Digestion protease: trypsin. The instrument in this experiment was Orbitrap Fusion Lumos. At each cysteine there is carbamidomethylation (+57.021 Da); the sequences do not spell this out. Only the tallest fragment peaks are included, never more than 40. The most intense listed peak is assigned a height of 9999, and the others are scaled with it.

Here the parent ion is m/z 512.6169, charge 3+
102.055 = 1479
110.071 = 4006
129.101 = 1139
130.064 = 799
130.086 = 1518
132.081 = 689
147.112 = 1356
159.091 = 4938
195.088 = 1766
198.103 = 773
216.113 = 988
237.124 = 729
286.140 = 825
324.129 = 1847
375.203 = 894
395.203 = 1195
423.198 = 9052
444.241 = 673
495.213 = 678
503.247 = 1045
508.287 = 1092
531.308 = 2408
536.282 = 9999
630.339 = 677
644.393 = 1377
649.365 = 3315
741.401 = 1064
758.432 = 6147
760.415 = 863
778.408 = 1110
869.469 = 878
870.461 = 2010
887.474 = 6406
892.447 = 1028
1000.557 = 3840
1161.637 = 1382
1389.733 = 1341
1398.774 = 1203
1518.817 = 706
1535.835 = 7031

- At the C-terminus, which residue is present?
  Residue: lysine (K).

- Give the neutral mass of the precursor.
  1534.829 Da, the result of (m/z minus 1.00728) times 3.

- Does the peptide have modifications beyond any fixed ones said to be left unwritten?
  No.

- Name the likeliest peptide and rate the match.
  - HGEVILENIRPMK	0.99

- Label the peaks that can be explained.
  102.055 imm(E) | 110.071 imm(H) | 129.101 y1-H2O | 130.086 y1-NH3 | 147.112 y1 | 195.088 b2 | 286.140 internal-GEV | 324.129 b3 | 375.203 y3 | 395.203 a4 | 423.198 b4 | 444.241 y7++ | 508.287 a5 | 531.308 y4 | 536.282 b5 | 644.393 y5 | 649.365 b6 | 741.401 y6-NH3 | 758.432 y6 | 778.408 b7 | 869.469 y7-H2O | 887.474 y7 | 892.447 b8 | 1000.557 y8 | 1161.637 b10 | 1389.733 b12 | 1398.774 y12 | 1535.835 precursor

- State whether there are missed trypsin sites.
  Missed cleavages: none.

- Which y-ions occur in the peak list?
  y1, y3, y4, y5, y6, y7, y8 and y12.

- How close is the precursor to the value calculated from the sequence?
  Referenced to the computed m/z of 512.6169, the error is -0.1 ppm.

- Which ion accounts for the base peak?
  The ion at m/z 536.282 is b5, corresponding to the first 5 residues (HGEVI), charge 1+.